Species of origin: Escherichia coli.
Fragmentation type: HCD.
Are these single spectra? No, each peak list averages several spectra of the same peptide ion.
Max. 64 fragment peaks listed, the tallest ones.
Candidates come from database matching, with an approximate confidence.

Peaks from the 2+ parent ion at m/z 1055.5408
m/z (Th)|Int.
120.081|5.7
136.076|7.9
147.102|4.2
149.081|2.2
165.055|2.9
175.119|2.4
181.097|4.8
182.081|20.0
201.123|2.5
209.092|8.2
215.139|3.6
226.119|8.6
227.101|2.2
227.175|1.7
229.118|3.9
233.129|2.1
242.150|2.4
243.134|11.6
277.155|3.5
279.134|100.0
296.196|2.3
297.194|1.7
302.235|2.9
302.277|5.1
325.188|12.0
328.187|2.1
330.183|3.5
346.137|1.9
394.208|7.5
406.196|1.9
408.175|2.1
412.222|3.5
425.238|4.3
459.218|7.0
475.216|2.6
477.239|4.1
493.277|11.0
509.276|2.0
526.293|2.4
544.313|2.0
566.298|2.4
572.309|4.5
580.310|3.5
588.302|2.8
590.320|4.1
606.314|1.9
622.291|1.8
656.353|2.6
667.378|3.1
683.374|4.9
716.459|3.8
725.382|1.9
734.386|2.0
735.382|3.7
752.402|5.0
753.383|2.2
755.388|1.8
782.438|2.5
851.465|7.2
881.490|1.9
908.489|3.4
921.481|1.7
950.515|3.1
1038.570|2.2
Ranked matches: {"LEFSIYPAPQVSTAVVEPY": "very high"}
Modified residues: none; Elemental formula: C100H148N20O30; Explained intensity: 69%; Cleavages seen: 9 of 18; Residues the ladder does not order: L1-E2, F3-S4, P7-A8, P9-A14
Peak assignments: {"y1": 182.081, "y2": 279.134, "y3": 408.175, "y5": 606.314, "b2": 243.134, "b4": 477.239, "b5": 590.320, "b6": 753.383, "b8": 921.481, "y5-H2O": 588.302, "b5-H2O": 572.309, "a2": 215.139, "a6": 725.382, "SI internal": 201.123, "EP-H2O internal": 209.092, "PQ internal": 226.119, "EP internal": 227.101, "VE internal": 229.118, "IY internal": 277.155, "PQV internal": 325.188, "VVE internal": 328.187, "PAPQ internal": 394.208, "PQVS internal": 412.222, "VVEP internal": 425.238, "PAPQV internal": 493.277, "PAPQVS internal": 580.310, "imm(F)": 120.081, "imm(Y)": 136.076}